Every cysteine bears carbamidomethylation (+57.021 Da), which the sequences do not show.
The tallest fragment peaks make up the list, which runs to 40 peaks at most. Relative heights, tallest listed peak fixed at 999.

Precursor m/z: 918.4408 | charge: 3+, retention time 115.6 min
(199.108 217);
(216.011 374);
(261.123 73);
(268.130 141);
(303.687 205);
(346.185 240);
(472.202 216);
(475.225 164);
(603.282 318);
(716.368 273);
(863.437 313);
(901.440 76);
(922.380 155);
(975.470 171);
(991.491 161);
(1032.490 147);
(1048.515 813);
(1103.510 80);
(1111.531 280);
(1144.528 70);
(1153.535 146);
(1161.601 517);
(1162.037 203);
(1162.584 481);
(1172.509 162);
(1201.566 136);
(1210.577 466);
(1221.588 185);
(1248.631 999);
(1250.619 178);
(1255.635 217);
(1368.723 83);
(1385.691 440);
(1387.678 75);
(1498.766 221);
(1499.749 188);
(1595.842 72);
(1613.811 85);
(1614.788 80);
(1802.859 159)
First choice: GIYPTSAN[Deamidated]FSTDLHSLGQFIQEGNR
Conf.: possible
Ion assignments:
1248.631	y11+
1048.515	y9+
1161.601	y10+
1210.577	y22++
1385.691	y12+
603.282	y5+
863.437	y7+
1111.531	y20++
716.368	y6+
346.185	y3+
1498.766	y13+
199.108	int PT
472.202	int PTSAN[Deamidated]
1162.037	y21++
475.225	y4+
991.491	y8+
1032.490	y18++
1153.535	y21-NH3++
1201.566	y22-H2O++
1613.811	y14+
901.440	y16++
261.123	int YP

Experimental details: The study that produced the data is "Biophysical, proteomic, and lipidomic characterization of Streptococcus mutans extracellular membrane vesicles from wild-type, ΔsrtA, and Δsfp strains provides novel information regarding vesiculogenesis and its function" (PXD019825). The sample was prepared from Streptococcus mutans serotype C. The sample: material: cytoplasmic membrane; medium: Terleckyj defined medium; genotype: wild type. The peptides come from proteins digested with trypsin. Measured on Q Exactive HF.